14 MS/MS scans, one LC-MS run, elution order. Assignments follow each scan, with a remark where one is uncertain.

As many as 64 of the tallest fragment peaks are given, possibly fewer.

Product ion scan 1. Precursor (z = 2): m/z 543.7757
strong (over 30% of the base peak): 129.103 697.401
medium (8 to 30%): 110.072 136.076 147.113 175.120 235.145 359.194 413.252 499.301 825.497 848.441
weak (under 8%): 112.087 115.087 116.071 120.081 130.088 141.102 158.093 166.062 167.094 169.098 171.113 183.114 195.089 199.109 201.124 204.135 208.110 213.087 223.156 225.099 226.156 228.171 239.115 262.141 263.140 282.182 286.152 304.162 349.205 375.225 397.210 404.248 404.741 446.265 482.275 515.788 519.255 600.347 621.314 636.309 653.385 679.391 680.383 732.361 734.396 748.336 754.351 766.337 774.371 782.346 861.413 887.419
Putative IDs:
  THNLNGQFR: low, 55%
  something else: low, 45%
Precursor neutral mass: 1085.537 Da
Matched peaks:
ion	m/z
H immonium	110.072
R-NH3 immonium	112.087
F immonium	120.081
y1-NH3	158.093
y1	175.120
b2	239.115
y5	621.314
y6	734.396
b7-NH3	748.336
y7	848.441

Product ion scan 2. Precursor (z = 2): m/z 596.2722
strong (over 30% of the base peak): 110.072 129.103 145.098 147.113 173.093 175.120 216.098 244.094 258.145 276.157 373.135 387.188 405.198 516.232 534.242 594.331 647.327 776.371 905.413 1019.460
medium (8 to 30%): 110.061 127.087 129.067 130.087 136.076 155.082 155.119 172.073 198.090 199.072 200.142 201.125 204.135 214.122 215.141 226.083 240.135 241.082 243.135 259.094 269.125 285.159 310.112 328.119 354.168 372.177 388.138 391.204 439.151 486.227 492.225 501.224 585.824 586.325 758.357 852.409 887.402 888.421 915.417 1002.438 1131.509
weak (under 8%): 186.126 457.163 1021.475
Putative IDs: no confident match
Precursor neutral mass: 1190.530 Da

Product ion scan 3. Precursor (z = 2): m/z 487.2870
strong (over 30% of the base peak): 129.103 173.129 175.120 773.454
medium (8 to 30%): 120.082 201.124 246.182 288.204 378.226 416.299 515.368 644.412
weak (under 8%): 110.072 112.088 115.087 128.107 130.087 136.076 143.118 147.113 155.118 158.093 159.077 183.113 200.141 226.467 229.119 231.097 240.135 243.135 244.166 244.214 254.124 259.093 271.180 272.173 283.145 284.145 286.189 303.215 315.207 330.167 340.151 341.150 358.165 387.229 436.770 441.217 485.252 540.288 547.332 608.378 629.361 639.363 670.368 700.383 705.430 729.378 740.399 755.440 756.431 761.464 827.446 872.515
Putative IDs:
  TVEEVIKR: high, 98%
Elemental formula: C42H76N12O14; Precursor neutral mass: 972.559 Da; Residues whose order the peaks leave open: none
Matched peaks:
ion	m/z
R-NH3 immonium	112.088
y1-NH3	158.093
a2	173.129
y1	175.120
b2-H2O	183.113
b2	201.124
internal-VE	229.119
internal-EE-CO	231.097
internal-EE	259.093
y2-NH3	286.189
y2	303.215
b3	330.167
internal-VEE-H2O	340.151
internal-VEE	358.165
y6-H2O(2+)	378.226
y6(2+)	387.229
y3	416.299
y4	515.368
y5	644.412
y6-H2O	755.440
y6-NH3	756.431
y6	773.454
y7	872.515

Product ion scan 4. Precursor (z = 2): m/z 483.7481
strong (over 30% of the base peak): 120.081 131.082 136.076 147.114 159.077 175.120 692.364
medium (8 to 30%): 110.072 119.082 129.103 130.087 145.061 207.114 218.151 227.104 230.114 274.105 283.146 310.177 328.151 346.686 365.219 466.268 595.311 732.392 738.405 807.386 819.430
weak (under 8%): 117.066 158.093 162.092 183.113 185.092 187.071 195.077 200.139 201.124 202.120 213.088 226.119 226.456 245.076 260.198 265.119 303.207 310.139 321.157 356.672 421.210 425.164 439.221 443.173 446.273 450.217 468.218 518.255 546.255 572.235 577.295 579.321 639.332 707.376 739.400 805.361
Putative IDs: not identified
Precursor neutral mass: 965.482 Da

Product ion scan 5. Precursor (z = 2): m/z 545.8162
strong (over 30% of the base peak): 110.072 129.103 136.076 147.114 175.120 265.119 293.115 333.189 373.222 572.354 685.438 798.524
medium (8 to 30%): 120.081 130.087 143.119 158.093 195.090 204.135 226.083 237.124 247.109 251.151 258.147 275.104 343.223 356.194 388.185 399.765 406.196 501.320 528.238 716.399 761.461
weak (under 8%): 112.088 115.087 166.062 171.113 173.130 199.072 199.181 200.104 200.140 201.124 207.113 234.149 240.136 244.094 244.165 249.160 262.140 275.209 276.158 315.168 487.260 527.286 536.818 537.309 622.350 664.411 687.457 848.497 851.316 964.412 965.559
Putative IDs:
  EYILAKPTR: fairly high, 95%
Elemental formula: C50H83N13O14; Precursor neutral mass: 1089.618 Da; Residues whose order the peaks leave open: E1-Y2, P7-T8
Matched peaks:
ion	m/z
R-NH3 immonium	112.088
Y immonium	136.076
y1-NH3	158.093
y1	175.120
internal-AK	200.140
a2	265.119
b2-H2O	275.104
b2	293.115
y6(2+)	343.223
y3-NH3	356.194
y3	373.222
b3-H2O	388.185
y7(2+)	399.765
b3	406.196
y4	501.320
parent-H2O(2+)	536.818
parent-NH3(2+)	537.309
y5	572.354
y6	685.438
y7	798.524

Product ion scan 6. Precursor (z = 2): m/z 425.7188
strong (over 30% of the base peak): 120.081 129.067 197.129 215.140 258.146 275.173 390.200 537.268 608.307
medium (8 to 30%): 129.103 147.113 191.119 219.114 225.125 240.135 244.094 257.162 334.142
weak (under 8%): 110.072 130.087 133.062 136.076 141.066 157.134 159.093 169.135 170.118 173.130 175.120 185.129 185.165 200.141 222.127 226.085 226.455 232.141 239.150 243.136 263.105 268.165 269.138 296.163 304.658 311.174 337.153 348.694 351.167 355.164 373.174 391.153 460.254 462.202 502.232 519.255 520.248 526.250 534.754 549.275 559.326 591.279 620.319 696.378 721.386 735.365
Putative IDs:
  EIAFDQK: fairly high, 95%
Elemental formula: C38H59N9O13; Precursor neutral mass: 849.423 Da; Residues whose order the peaks leave open: none
Matched peaks:
ion	m/z
F immonium	120.081
y1-H2O	129.103
y1-NH3	130.087
y1	147.113
internal-IA-CO	157.134
internal-IA	185.129
internal-AF-CO	191.119
a2	215.140
internal-AF	219.114
b2-H2O	225.125
b2	243.136
internal-DQ	244.094
y2-H2O	257.162
y2-NH3	258.146
internal-FD	263.105
y4(2+)	269.138
y2	275.173
b3-H2O	296.163
y5(2+)	304.658
internal-AFD	334.142
y3-NH3	373.174
y3	390.200
internal-AFDQ	462.202
y4-H2O	519.255
y4	537.268
y5-NH3	591.279
y5	608.307
y6	721.386

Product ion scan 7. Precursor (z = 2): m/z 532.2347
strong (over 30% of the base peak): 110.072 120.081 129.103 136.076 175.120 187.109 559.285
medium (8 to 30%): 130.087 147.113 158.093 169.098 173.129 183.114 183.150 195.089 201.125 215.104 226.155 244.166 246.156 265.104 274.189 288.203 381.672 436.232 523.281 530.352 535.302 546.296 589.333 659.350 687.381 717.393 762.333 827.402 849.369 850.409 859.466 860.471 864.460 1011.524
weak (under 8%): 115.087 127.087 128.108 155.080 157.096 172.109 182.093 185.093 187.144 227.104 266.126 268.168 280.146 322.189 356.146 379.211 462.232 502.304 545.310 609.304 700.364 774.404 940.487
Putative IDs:
  DVSPEEMEK: low, 50%
  something else: low, 50%
Precursor neutral mass: 1062.455 Da
Matched peaks:
ion	m/z
y1-H2O	129.103
y1-NH3	130.087
y1	147.113
a2	187.109
b2	215.104
y6(2+)	381.672
y6	762.333
y7	849.369

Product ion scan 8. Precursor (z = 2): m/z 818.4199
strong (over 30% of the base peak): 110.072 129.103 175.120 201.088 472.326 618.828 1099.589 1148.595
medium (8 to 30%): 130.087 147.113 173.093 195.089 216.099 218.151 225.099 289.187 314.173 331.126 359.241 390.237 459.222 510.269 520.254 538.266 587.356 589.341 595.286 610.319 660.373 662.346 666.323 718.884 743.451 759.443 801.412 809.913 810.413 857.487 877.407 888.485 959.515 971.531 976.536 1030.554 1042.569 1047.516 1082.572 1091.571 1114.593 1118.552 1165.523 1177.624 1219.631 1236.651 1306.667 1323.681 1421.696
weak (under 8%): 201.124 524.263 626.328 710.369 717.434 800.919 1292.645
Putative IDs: no peptide assigned
Precursor neutral mass: 1634.825 Da
A peptide near this m/z would explain some peaks: TNDSAGDGTTTASVLAR, 2+, precursor 818.89. Ions: y1 175.120, b2 216.099, b3 331.126, y3 359.241, y10 976.536, y11 1091.571, y12 1148.595, y13 1219.631, y14 1306.667, y15 1421.696

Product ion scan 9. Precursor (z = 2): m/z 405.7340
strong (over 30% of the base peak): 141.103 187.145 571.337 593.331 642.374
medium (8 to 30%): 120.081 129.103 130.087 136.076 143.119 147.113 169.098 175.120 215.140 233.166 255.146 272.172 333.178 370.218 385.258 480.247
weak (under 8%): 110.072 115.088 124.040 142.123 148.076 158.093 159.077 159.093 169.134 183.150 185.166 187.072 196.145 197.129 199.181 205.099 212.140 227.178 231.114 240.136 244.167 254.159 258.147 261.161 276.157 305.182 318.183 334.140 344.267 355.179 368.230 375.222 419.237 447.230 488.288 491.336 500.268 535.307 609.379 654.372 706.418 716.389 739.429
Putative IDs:
  APAWLPR: fairly high, 95%
Elemental formula: C39H59N11O8; Precursor neutral mass: 809.453 Da; Residues whose order the peaks leave open: none
Matched peaks:
ion	m/z
a2	141.103
y1-NH3	158.093
W immonium	159.093
b2	169.098
y1	175.120
a3	212.140
b3	240.136
y2-NH3	255.146
y2	272.172
internal-PAW	355.179
y3-NH3	368.230
y6(2+)	370.218
y3	385.258
y4	571.337
y5	642.374
y6	739.429

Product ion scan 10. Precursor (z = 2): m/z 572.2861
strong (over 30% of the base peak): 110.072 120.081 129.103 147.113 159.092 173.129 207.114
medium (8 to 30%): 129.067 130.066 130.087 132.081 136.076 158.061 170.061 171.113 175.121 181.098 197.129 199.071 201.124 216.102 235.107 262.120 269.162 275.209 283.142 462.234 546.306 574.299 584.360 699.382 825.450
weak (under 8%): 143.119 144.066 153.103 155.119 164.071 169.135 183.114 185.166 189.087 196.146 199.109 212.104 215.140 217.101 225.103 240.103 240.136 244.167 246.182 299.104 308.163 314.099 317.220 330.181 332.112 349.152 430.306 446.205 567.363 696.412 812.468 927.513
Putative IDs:
  DTDLDVNPVR: medium, 75%
  something else: very low, 25%
Precursor neutral mass: 1142.558 Da
Matched peaks:
ion	m/z
y1	175.121
a2	189.087
b2-H2O	199.071
b3-H2O	314.099
b3	332.112
y5	584.360
y6	699.382
y7	812.468
y8	927.513

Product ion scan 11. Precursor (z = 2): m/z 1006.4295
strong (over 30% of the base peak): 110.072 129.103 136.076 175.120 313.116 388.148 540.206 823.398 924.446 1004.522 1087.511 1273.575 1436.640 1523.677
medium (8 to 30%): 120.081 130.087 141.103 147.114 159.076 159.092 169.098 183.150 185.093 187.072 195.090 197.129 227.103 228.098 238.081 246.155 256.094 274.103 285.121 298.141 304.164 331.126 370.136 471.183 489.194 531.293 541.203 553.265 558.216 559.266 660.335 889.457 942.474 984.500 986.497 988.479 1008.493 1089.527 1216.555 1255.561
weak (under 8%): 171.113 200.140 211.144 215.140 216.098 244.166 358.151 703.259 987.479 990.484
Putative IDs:
  (+42.01)-GSSGGTSYGEYTYENLER: high, 99%
Elemental formula: C85H122N22O35; Precursor neutral mass: 2010.844 Da; Residues whose order the peaks leave open: G1-S2, N15-L16
Matched peaks:
ion	m/z
Y immonium	136.076
a2	159.076
y1	175.120
b2	187.072
internal-GGT	216.098
b3-H2O	256.094
b3	274.103
y2	304.164
b4-H2O	313.116
b4	331.126
b5-H2O	370.136
b5	388.148
b6-H2O	471.183
b6	489.194
y4	531.293
b7-H2O	558.216
y5	660.335
y6	823.398
y7	924.446
y8	1087.511
y9	1216.555
y10-H2O	1255.561
y10	1273.575
y11	1436.640
y12	1523.677

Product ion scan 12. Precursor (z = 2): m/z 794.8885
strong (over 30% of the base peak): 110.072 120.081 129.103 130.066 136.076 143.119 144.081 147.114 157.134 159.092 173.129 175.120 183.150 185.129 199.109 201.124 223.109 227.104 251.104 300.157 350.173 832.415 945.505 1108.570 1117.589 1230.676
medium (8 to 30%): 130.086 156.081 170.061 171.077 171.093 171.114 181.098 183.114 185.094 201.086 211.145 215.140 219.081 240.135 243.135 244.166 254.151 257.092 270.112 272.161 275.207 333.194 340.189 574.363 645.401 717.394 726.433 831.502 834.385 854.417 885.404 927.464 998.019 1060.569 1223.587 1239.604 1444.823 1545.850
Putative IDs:
  SYVMYLDAETLQR: high, 98%
Elemental formula: C70H109N17O23S; Precursor neutral mass: 1587.762 Da; Residues whose order the peaks leave open: S1-Y2, A8-Q12
Matched peaks:
ion	m/z
Y immonium	136.076
y1	175.120
a2	223.109
b2	251.104
internal-LDA	300.157
b3	350.173
y6	717.394
y7	832.415
y8	945.505
y9	1108.570
y10	1239.604

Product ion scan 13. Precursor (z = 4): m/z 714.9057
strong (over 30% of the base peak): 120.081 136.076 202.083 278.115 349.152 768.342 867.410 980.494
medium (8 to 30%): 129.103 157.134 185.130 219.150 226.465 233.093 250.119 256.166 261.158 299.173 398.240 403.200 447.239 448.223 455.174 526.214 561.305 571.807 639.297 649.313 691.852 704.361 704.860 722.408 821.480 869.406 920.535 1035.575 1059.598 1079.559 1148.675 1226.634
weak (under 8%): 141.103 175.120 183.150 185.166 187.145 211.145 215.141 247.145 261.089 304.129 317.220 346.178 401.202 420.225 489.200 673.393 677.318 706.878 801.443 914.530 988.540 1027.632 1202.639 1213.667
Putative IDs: not identified
Precursor neutral mass: 2855.594 Da

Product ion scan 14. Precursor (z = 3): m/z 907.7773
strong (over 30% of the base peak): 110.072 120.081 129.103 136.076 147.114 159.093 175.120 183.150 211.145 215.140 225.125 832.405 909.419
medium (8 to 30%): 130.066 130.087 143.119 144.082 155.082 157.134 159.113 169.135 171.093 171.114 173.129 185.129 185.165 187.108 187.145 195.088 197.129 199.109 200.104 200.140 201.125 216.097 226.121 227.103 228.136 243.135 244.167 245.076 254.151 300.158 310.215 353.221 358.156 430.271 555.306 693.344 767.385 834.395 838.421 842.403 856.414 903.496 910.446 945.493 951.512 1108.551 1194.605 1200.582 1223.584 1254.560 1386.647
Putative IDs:
  QAIDENGWLNTGDLGWIAPDHSVGR: medium, 80%
  something else: very low, 20%
Precursor neutral mass: 2720.310 Da
Matched peaks:
ion	m/z
H immonium	110.072
W immonium	159.093
y1	175.120
b2	200.104
y5	555.306
y7	767.385
y8	838.421
y9	951.512
y11	1194.605

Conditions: Enzyme: trypsin. The fragmentation method was HCD.